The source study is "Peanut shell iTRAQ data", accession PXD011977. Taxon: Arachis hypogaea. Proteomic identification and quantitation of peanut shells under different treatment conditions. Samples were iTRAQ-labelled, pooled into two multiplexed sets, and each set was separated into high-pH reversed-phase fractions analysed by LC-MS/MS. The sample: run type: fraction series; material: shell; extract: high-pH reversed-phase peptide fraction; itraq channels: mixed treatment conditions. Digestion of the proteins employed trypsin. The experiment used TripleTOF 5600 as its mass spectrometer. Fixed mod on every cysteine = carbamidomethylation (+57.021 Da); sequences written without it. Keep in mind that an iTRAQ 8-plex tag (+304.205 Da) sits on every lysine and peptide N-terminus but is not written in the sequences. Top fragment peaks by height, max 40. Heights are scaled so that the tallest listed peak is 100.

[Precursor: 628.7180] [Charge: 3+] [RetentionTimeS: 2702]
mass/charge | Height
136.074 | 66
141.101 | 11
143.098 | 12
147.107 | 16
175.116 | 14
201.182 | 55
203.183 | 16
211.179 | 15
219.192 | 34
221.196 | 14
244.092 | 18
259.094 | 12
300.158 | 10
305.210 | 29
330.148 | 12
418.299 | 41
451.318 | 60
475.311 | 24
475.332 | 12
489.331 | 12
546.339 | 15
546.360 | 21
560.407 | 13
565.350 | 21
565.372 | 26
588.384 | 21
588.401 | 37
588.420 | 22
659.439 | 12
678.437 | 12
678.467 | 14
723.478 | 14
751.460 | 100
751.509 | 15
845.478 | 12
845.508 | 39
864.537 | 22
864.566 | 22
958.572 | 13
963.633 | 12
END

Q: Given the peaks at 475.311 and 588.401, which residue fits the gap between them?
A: A difference of 113.090 is observed; it matches leucine or isoleucine (L/I), residue mass 113.084.

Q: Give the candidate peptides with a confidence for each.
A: LGLYIVNELNK
Confidence: very strong, 99%

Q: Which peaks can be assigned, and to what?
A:
451.318 → y1
565.372 → y2
678.437 → y3
418.299 → b1
475.311 → b2
588.401 → b3
751.460 → b4
864.537 → b5
963.633 → b6
560.407 → a3
244.092 → internal NE
136.074 → Imm-Y
305.210 → cleaved tag